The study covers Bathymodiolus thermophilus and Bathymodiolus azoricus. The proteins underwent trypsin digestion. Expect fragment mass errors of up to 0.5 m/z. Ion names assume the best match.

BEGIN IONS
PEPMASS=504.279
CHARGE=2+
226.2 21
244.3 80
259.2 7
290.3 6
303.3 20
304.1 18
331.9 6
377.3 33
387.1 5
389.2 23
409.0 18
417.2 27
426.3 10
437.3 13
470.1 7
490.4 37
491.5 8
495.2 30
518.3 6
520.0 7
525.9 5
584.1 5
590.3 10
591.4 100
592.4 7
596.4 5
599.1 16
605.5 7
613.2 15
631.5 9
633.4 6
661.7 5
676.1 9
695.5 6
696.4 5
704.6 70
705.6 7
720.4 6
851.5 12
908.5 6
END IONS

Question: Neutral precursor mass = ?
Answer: A neutral mass of 1006.543 Da follows from (m/z − 1.00728) × 2.

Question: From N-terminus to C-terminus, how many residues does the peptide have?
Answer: 9 residues long.

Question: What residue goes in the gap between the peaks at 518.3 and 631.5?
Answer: The spacing comes out at 113.2. That corresponds to leucine or isoleucine (L/I), residue mass 113.1.

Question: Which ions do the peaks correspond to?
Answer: [(290.3, "y2"), (377.3, "y3"), (417.2, "b4 or y7-H2O++"), (426.3, "y7++"), (490.4, "y4"), (491.5, "y4 M+1"), (495.2, "parent-H2O++"), (518.3, "b5"), (591.4, "y5"), (592.4, "y5 M+1"), (631.5, "b6"), (704.6, "y6"), (705.6, "y6 M+1"), (851.5, "y7"), (908.5, "y8")]

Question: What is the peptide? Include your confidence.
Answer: VGFITISDR
Confidence: firm, 99%